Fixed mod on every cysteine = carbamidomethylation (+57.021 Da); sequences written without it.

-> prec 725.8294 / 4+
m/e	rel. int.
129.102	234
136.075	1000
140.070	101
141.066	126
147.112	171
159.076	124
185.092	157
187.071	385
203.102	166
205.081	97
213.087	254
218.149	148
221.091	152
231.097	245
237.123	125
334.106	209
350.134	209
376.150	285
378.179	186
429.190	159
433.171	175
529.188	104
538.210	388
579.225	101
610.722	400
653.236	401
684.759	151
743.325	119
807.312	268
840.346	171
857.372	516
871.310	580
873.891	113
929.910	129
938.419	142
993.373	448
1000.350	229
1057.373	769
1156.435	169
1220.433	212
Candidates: {"ADAGKEGNNPAENGDAKTDQAQKAEGAGDA": "low, 60%"}
Precursor neutral mass: 2899.288 Da
Marked peaks:
857.37 → b9
187.07 → b2
840.35 → b9-NH3
429.19 → b9^2
938.42 → y19^2
929.91 → y19-NH3^2
159.08 → a2
743.33 → b8
873.89 → y18^2
205.08 → y2

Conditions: The sample originates from Homo sapiens. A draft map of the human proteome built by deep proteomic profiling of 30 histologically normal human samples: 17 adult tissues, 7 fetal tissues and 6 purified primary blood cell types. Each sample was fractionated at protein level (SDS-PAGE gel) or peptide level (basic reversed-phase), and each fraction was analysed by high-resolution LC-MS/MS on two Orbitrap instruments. The sample: clinical group: histologically normal; time: fetal; material: heart; extract: basic reversed-phase peptide fractionation; method: basic reversed-phase fractionation, LTQ Orbitrap Elite; fraction: 19. Fragment ions were generated by HCD.